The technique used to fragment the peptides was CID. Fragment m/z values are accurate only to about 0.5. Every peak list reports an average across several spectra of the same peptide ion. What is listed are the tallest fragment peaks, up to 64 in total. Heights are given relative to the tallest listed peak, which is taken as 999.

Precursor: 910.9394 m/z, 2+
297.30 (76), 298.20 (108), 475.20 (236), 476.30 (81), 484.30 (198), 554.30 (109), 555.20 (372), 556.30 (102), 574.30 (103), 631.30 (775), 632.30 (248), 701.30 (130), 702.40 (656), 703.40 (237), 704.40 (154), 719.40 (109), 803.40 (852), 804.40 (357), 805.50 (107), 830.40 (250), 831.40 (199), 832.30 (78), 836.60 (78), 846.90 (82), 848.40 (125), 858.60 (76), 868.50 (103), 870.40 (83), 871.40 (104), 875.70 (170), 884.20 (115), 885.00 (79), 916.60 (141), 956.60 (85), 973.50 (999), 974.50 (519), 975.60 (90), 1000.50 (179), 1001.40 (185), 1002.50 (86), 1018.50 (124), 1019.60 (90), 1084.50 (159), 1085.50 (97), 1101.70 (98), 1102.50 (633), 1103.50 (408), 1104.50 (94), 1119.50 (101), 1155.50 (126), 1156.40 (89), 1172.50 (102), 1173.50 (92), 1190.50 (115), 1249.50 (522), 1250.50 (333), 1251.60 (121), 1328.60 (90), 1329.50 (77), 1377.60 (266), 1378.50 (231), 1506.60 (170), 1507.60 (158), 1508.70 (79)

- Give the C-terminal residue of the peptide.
  Arginine, i.e. R.

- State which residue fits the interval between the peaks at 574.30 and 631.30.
  The spacing of 57.00 matches glycine (G), whose residue mass is 57.02.

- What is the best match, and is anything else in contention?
  QWEGAFEGLTAGVNWR
Reliability: 99%

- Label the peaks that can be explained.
  b2-NH3 298.20
y3 475.20
y3 iso1 476.30
b5-H2O 554.30
b5-NH3 555.20
y4 574.30
y5 631.30
y5 iso1 632.30
b6-H2O 701.30
y6 702.40
y6 iso1 703.40
b6 719.40
y7 803.40
y7 iso1 804.40
b7-H2O 830.40
y15++ 846.90
b7 848.40
y8 916.60
y9 973.50
y9 iso1 974.50
b9-H2O 1000.50
b9-NH3 1001.40
b9-NH3 iso1 1002.50
b9 1018.50
b9 iso1 1019.60
y10-H2O 1084.50
y10 1102.50
y10 iso1 1103.50
b10 1119.50
b11-H2O 1172.50
b11 1190.50
y11 1249.50
y11 iso1 1250.50
b13-H2O 1328.60
y13 1377.60
y13 iso1 1378.50
y14 1506.60
y14 iso1 1507.60

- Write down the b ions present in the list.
  b6, b7, b9, b10 and b11.

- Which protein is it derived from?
  Vitamin B12 transporter BtuB (btuB, P06129), residues 437 to 452.